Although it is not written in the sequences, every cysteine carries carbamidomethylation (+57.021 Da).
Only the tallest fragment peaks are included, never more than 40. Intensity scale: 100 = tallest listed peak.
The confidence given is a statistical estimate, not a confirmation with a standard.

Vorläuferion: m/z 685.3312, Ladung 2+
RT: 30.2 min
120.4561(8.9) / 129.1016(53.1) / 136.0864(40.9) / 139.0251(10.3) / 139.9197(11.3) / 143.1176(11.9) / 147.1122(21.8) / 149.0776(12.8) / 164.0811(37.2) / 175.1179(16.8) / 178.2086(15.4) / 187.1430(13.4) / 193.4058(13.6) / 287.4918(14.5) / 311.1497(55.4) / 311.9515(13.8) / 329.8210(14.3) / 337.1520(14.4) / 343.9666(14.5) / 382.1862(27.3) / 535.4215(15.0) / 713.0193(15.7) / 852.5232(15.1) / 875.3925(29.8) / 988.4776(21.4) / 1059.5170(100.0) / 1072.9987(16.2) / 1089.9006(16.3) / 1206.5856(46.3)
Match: [Delta:H(2)C(2)]-HFALNNQETNR
Probability: 85%
Alternative assignments: other - 15%
Calculated monoisotopic mass: 1368.6535 Da
Precursor error: -4.1 ppm
Bond coverage: 5 of 10
Protein's organism: Flavobacterium johnsoniae
Order not fixed by the main ion series: N5-N10
Peak identities: 175.1179 = y1; 875.3925 = y7; 988.4776 = y8; 1059.5170 = y9; 1206.5856 = y10; 164.0811 = b1; 311.1497 = b2; 382.1862 = b3; 136.0864 = a1

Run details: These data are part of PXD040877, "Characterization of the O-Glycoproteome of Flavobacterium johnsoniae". The sample comes from Flavobacterium johnsoniae UW101. Sample conditions: strain: UW101; extract: SDS-PAGE gel bands, trypsin digest. Digestion was done with trypsin. Measured on Orbitrap Fusion Lumos.